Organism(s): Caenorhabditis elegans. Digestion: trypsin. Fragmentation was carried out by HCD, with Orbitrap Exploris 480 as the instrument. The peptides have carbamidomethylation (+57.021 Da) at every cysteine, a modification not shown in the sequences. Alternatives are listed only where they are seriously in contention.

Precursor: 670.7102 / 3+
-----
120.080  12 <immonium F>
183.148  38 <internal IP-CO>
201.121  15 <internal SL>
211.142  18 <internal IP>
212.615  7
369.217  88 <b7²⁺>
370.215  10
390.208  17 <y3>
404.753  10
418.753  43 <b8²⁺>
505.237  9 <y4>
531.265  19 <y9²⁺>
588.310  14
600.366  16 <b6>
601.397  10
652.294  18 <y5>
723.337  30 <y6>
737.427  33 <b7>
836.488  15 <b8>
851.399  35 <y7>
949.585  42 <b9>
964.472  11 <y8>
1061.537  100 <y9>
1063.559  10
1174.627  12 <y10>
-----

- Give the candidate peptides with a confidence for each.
  KGTSLLHVIPIQAFDSQR (99%)